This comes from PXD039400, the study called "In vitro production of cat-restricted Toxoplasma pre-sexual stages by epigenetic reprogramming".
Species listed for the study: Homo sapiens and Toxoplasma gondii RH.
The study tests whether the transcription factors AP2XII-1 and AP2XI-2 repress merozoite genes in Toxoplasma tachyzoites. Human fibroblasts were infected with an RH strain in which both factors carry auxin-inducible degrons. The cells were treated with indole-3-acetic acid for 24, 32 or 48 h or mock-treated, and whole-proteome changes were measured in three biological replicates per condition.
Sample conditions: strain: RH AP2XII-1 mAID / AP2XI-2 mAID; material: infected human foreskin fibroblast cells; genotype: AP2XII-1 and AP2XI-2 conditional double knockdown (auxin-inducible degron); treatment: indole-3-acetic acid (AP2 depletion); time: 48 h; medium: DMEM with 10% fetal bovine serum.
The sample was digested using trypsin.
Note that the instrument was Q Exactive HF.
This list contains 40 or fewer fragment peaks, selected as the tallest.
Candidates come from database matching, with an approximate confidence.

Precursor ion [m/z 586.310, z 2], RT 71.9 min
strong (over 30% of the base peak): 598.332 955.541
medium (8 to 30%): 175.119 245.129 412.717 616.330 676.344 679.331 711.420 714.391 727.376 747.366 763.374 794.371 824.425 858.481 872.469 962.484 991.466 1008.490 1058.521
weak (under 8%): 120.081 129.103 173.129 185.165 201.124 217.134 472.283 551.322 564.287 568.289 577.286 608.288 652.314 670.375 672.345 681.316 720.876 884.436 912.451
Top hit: SEPFLPGTAPR [99%]
Modifications: none | Formula: C53H82N14O16 | Theoretical neutral mass: 1170.6033 Da | Bonds covered: 5 of 10 | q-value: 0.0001 | From protein: RNA recognition motif protein (TGVEG_208350, A0A125YXM9) | Location: 351-361 | Measured neutral mass: 1170.605 Da | Order not fixed by the main ion series: S1-E2, P6-P10
Assigned peaks: y6 at 598.332 | y9 at 955.541 | y7 at 711.420 | y8 at 858.481 | y1 at 175.119 | imm. F at 120.081